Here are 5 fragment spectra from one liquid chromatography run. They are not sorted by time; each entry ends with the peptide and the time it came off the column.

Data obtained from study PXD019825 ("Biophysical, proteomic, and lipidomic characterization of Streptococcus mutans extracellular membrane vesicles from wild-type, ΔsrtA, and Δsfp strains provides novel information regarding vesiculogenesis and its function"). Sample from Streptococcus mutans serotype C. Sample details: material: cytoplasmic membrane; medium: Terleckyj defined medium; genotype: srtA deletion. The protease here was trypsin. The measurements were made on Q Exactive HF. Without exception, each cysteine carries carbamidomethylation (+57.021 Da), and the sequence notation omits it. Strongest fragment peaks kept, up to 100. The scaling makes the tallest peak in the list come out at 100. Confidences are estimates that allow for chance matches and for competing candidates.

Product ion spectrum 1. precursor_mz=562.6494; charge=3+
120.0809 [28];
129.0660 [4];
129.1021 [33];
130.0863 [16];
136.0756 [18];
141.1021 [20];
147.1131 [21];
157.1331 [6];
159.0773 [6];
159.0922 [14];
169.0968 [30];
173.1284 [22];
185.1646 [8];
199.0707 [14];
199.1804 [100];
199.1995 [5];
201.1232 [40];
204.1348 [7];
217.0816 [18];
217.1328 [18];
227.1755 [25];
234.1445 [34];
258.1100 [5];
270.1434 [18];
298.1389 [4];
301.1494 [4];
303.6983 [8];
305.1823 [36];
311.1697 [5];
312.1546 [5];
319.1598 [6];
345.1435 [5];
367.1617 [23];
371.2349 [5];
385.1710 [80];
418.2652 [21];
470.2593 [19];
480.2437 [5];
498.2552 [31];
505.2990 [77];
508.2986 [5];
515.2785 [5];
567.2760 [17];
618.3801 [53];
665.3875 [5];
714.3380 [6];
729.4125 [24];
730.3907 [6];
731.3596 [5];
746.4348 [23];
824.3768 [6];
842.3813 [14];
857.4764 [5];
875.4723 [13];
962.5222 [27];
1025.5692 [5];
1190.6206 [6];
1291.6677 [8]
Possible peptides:
1) LIPATDISEQISLASK, very strong, 99%
Fragment matches:
mz,ion
129.1021,y1-18
130.0863,y1-17
141.1021,PA-28 internal
147.1131,y1
159.0773,AS internal
169.0968,PA internal
199.0707,TD-18 internal
199.1804,a2
201.1232,y4-17(2+)
217.0816,TD internal
227.1755,b2
234.1445,y2
258.1100,EQ internal
270.1434,PAT internal
305.1823,y3
385.1710,PATD internal
418.2652,y4
498.2552,PATDI internal
505.2990,y5
618.3801,y6
729.4125,y7-17
730.3907,y14(2+)
746.4348,y7
857.4764,y8-18
875.4723,y8
962.5222,y9
1190.6206,y11
1291.6677,y12
RT: 81.9 min

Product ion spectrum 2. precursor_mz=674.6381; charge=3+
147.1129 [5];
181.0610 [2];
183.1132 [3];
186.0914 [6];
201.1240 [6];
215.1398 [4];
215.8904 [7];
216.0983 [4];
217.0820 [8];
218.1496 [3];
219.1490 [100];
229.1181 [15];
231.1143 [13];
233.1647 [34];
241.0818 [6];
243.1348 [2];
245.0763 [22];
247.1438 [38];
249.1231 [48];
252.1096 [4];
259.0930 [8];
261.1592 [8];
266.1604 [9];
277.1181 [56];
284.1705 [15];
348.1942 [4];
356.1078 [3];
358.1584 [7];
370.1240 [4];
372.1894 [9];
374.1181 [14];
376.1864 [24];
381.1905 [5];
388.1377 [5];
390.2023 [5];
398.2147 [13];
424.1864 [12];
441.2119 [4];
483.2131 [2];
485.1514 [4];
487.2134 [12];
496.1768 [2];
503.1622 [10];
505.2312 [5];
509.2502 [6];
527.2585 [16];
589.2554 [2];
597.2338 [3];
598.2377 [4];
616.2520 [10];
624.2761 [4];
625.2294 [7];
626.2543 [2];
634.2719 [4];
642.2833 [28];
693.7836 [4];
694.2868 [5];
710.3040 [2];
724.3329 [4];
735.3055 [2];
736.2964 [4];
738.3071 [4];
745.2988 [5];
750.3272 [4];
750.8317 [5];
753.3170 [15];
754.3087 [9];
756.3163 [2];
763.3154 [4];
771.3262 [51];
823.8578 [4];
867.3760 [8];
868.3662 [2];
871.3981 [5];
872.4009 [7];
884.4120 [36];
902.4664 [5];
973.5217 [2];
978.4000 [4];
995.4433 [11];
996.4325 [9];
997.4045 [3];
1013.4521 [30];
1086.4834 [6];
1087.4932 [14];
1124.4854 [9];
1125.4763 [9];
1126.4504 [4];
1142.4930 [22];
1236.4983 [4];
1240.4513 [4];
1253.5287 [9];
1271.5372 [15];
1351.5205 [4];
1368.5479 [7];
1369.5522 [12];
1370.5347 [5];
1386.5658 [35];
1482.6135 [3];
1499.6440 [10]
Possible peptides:
1) VFEFLDEEEIEDENHK, very strong, 99%
Fragment matches:
mz,ion
147.1129,y1
201.1240,LD-28 internal
215.1398,EI-28 internal
217.0820,DE-28 internal
219.1490,a2
229.1181,LD internal
233.1647,FL-28 internal
241.0818,EE-18 internal
243.1348,EI internal
245.0763,DE internal
247.1438,b2
249.1231,FE-28 internal
252.1096,NH internal
259.0930,EE internal
261.1592,FL internal
266.1604,y2-18
277.1181,FE internal
284.1705,y2
348.1942,a3
356.1078,DEE-18 internal
358.1584,LDE internal
370.1240,EEE-18 internal
372.1894,EFL-18 internal
374.1181,DEE internal
376.1864,b3
381.1905,y3-17
388.1377,EEE internal
390.2023,EFL internal
398.2147,y3
424.1864,FEF internal
496.1768,DENH internal
503.1622,DEEE internal
505.2312,EFLD internal
509.2502,y4-18
527.2585,y4
624.2761,y5-18
642.2833,y5
693.7836,y11(2+)
694.2868,y11(2+)+i
750.3272,y12(2+)
750.8317,y12(2+)+i
753.3170,y6-18
771.3262,y6
823.8578,y13(2+)
867.3760,y7-17
884.4120,y7
995.4433,y8-18
996.4325,y8-17
1013.4521,y8
1124.4854,y9-18
1125.4763,y9-17
1142.4930,y9
1253.5287,y10-18
1271.5372,y10
1368.5479,y11-18
1386.5658,y11
1482.6135,y12-17
1499.6440,y12
RT: 78.2 min

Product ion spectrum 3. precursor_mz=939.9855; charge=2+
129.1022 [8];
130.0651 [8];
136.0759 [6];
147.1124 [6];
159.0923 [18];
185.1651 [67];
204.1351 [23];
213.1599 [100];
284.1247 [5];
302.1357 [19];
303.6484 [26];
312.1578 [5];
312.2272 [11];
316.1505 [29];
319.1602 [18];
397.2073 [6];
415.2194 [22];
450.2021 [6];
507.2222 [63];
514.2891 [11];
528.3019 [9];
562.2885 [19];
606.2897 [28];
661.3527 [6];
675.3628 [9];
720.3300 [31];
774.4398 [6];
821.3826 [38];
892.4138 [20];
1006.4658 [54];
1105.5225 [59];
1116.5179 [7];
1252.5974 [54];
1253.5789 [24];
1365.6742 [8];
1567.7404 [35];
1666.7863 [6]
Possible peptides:
1) VLVSDLFVNATNVGMDGK, very strong, 99%
Fragment matches:
mz,ion
129.1022,y1-18
147.1124,y1
185.1651,a2
204.1351,y2
213.1599,b2
302.1357,y3-17
312.2272,b3
316.1505,SDL internal
319.1602,y3
415.2194,LVSD internal
450.2021,y4
507.2222,y5
514.2891,b5
606.2897,y6
720.3300,y7
774.4398,b7
821.3826,y8
892.4138,y9
1006.4658,y10
1105.5225,y11
1252.5974,y12
1365.6742,y13
1567.7404,y15
1666.7863,y16
RT: 103.3 min

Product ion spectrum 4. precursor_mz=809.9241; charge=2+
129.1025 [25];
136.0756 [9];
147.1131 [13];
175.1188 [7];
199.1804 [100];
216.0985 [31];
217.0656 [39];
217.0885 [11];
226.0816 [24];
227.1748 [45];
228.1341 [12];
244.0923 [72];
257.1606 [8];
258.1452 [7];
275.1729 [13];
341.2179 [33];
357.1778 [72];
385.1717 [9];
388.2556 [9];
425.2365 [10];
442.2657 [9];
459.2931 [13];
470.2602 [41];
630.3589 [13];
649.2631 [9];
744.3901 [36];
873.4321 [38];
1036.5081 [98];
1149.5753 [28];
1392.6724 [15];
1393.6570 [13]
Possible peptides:
1) IINEIYENGNALQK, very strong, 99%
Fragment matches:
mz,ion
129.1025,y1-18
136.0756,Imm-Y
147.1131,y1
199.1804,a2
216.0985,NE-28 internal
226.0816,NE-18 internal
227.1748,b2
228.1341,IN internal
244.0923,NE internal
257.1606,y2-18
258.1452,y2-17
275.1729,y2
341.2179,b3
357.1778,INE internal
388.2556,y3
442.2657,y4-17
459.2931,y4
470.2602,b4
630.3589,y6
744.3901,y7
873.4321,y8
1036.5081,y9
1149.5753,y10
1392.6724,y12
RT: 54.3 min

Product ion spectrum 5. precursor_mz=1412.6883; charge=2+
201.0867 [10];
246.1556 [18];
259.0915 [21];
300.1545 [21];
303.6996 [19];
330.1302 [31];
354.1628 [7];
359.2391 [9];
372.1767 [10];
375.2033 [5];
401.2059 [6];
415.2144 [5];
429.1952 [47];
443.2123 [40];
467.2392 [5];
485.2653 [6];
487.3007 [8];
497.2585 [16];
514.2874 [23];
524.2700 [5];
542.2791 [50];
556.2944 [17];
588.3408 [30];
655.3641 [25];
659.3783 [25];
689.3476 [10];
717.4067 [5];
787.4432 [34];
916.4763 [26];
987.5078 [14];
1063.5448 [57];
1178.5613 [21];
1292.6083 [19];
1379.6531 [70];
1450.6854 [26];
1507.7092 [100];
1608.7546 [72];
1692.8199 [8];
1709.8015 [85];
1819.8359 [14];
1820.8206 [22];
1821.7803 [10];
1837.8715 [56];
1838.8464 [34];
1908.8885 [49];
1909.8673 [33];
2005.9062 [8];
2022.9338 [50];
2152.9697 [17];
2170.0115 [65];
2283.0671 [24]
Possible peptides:
1) VAEEIIFNAQTTGASNDFEQATQLAR, very strong, 99%
Fragment matches:
mz,ion
201.0867,AE internal
246.1556,y2
259.0915,EE internal
300.1545,b3
330.1302,AEE internal
354.1628,EEI-18 internal
359.2391,y3
372.1767,EEI internal
375.2033,IFN internal
429.1952,b4
443.2123,AEEI internal
487.3007,y4
514.2874,a5
524.2700,b5-18
542.2791,b5
588.3408,y5
655.3641,b6
659.3783,y6
787.4432,y7
916.4763,b8
987.5078,b9
1063.5448,y9
1178.5613,y10
1292.6083,y11
1379.6531,y12
1450.6854,y13
1507.7092,y14
1608.7546,y15
1709.8015,y16
1819.8359,y17-18
1820.8206,y17-17
1837.8715,y17
1908.8885,b18
2005.9062,y19-17
2022.9338,y19
2152.9697,y20-17
2170.0115,y20
2283.0671,y21
RT: 100.1 min